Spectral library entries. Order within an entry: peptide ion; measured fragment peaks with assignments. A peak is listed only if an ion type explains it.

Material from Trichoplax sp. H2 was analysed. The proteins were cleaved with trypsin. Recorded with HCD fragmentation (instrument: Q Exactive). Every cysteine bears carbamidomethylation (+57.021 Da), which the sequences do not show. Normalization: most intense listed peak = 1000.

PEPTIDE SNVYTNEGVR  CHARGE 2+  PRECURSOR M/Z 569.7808
84.045 23 "imm E-H2O"
136.076 201 "imm Y"
174.087 53 "a2"
175.119 109 "y1"
185.056 102 "b2-NH3"
186.124 21 "internal-NV-CO"
202.082 1000 "b2"
214.118 16 "internal-NV"
216.097 18 "internal-TN"
284.121 16 "b3-NH3"
301.150 174 "b3"
331.209 94 "y3"
460.246 27 "y4"
574.292 113 "y5"
675.341 333 "y6"
820.391 26 "y7-H2O"
838.403 424 "y7"
937.474 107 "y8"
Est. probability: 99%

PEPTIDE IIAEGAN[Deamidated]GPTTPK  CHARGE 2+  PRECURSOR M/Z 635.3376
102.055 14 "imm E"
129.102 57 "y1-H2O"
147.113 39 "y1"
155.081 13 "internal-GP"
157.134 36 "internal-IA-CO"
173.092 77 "internal-AE-CO"
185.128 40 "internal-IA"
187.071 10 "internal-EG"
199.180 1000 "a2"
201.087 105 "internal-AE"
226.155 14 "y2-H2O"
227.175 543 "b2"
244.165 152 "y2"
258.109 67 "internal-AEG"
298.213 126 "b3"
314.171 22 "internal-IAE"
329.144 20 "internal-AEGA"
345.213 43 "y3"
397.206 12 "internal-PTTP"
399.261 19 "a4"
427.254 13 "b4"
543.312 37 "y5"
600.334 215 "y6"
697.353 11 "y7-H2O"
715.363 164 "y7"
786.396 64 "y8"
843.418 283 "y9"
972.460 84 "y10"
1043.498 308 "y11"
Est. probability: 99%